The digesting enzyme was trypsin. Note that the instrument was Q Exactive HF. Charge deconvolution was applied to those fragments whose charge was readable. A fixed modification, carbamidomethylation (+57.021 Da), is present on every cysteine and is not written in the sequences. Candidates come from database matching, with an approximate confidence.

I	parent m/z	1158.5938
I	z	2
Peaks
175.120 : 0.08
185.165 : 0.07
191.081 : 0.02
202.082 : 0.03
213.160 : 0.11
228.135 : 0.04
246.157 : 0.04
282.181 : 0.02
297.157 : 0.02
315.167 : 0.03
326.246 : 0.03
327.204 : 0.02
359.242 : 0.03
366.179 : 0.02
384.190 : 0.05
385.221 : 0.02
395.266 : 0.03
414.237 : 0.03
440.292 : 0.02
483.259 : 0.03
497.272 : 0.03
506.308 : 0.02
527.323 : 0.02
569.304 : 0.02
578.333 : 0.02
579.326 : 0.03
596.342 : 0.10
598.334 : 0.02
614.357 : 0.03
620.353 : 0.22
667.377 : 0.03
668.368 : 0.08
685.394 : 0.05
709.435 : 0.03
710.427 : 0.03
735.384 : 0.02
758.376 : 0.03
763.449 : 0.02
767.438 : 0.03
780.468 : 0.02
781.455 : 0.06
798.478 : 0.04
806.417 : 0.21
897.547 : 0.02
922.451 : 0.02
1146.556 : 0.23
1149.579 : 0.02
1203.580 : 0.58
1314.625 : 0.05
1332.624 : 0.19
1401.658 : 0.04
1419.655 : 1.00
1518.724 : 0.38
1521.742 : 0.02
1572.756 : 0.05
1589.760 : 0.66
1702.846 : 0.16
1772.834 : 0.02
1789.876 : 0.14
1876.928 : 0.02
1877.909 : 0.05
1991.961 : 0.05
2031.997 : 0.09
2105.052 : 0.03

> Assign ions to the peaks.
y1 +R (175.12) | y2 +A (246.16) | y3 +L (359.24) | y4 +F (506.31) | y5 +N (620.35) | y6 +D (735.38) | y7 +A (806.42) | y10 +PQD (1146.56) | y11 +G (1203.58) | y12 +E (1332.62) | y13 +S (1419.66) | y14 +V (1518.72) | y15 +A (1589.76) | y16 +I (1702.85) | y17 +S (1789.88) | y18 +S (1876.93) | b2 +IV (213.16) | b3 +L (326.25) | b4 +N (440.29) | b5 +S (527.32) | b6 +S (614.36) | b8 +IA (798.48) | b9 +V (897.55) | y12-H2O (1314.63) | y13-H2O (1401.66) | y17-NH3 (1772.83) | b6-H2O (596.34) | b7-H2O (709.44) | b8-H2O (780.47) | b8-NH3 (781.46) | a2 (185.17) | int NS (202.08) | int LN (228.14) | int LNS-H2O (297.16) | int LNS (315.17) | int VLN (327.20) | int VLNS (414.24)

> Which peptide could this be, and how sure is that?
IVLNSSIAVSEGPQDADNFLAR
Conf.: 99%

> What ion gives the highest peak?
Identity of m/z 1419.655: y13 - the last 13 residues (SEGPQDADNFLAR), charge 1+.

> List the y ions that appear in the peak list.
y1, y2, y3, y4, y5, y6, y7, y10, y11, y12, y13, y14, y15, y16, y17 and y18.